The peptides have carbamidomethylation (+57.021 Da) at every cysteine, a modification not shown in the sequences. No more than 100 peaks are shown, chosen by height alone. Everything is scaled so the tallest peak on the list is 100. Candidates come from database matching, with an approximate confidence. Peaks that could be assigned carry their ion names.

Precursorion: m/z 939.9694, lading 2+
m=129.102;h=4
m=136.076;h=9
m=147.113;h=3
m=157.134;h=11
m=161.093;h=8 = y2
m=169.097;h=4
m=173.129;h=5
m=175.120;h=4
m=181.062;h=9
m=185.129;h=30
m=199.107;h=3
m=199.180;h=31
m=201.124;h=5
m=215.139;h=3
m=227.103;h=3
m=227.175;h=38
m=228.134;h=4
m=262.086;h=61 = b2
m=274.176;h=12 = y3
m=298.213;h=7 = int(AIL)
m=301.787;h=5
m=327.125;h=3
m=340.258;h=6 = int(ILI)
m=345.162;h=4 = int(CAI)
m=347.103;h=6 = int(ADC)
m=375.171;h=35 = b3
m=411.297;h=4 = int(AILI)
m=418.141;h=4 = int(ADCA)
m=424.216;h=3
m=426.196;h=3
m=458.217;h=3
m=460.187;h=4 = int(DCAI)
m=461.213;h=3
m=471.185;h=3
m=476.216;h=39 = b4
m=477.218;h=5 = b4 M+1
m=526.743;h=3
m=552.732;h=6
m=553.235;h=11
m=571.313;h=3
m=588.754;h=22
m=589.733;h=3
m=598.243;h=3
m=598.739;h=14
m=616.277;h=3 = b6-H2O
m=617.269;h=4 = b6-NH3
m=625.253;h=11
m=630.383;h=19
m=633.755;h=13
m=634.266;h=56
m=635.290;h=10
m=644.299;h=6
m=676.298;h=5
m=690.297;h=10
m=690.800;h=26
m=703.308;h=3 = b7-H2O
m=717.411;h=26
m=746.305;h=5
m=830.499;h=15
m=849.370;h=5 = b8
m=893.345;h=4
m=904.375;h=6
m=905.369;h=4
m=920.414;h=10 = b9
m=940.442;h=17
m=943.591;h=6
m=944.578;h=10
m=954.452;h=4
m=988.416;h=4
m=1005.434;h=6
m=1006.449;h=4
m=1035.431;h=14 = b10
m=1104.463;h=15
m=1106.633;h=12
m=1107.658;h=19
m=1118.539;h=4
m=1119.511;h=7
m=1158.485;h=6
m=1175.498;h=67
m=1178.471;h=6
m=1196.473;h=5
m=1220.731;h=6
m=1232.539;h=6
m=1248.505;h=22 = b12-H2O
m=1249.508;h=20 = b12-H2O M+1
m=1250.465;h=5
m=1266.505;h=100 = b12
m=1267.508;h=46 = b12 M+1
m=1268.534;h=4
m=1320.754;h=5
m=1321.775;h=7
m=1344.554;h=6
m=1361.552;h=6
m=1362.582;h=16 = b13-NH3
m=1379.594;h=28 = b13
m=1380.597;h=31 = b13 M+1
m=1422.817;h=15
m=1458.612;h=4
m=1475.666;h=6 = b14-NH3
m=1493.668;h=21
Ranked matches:
  NM[+15.9949]ITGTSQADCAILIIAA	0.99
Modified residues: oxidation on M2
Molecular formula: C78H135N21O28S2
Precursor mass error: +0.8 ppm
Share of listed intensity explained: 40%
From protein: Elongation factor 1-alpha (TEF, Q09069)
Residues: 102-119
Termini: one end was not made by the enzyme
Order not fixed by the main ion series: N1-M2, G5-Q8, C11-A12

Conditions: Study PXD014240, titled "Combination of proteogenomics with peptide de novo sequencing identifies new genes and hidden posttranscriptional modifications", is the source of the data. Source organism: Sordaria macrospora. Recorded for this sample: strain: R19027 (wild type); genotype: wild type; genome: PRJNA391581; material: mycelium; time: 7 days; medium: BMM liquid medium; method: trypsin digestion, pH 8. Digestion was done with trypsin.